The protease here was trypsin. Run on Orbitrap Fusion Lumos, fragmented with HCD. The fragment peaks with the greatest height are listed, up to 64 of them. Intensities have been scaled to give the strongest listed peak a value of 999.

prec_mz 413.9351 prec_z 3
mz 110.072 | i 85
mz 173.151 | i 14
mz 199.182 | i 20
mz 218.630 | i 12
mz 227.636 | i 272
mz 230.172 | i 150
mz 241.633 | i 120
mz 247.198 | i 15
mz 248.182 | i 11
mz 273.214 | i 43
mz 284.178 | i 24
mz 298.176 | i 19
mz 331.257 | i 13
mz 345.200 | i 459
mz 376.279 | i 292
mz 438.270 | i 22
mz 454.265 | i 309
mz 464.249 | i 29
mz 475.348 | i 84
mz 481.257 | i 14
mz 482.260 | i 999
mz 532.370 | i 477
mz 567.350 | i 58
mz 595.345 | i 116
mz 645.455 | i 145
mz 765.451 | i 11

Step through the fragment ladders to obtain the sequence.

The precursor ion (m/z 413.9351, charge 3+) has a neutral mass of 1238.783 Da.

The y ions, taken from the C-terminus, build up from water plus a proton (19.018):
y1 376.279: +357.261 = K(+229.16)
y2 475.348: +99.069 = V
y3 532.370: +57.022 = G
y4 645.455: +113.085 = L/I
Delta mass, final y ion to intact peptide (MH+): 594.34 = a gap of unknown composition

For the b series, read from the N-terminus and start from a proton (1.007):
b1 345.200: +344.193 = D with the terminal +229.16
b2 482.260: +137.060 = H
b3 595.345: +113.085 = L/I
b5 765.451: +170.106 = possibly A + V, or G + L/I (order not shown)
Interval from the last b ion to the full peptide (MH+ less H2O): 456.33 = possibly K(+229.16) + V (order not shown)

We match the spectrum to (+229.16)-DHLLGVK(+229.16), calculated mass 1238.775 Da. The mass differences alone cannot distinguish L from I.

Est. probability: 0.99
Labelled peaks:
y1 376.279
y2 475.348
y3 532.370
y4 645.455
b1 345.200
b2 482.260
b2^2 241.633
b3 595.345
b3^2 298.176
b5 765.451
b2-H2O 464.249
a2 454.265
a3 567.350
immonium H 110.072
intact tag 230.172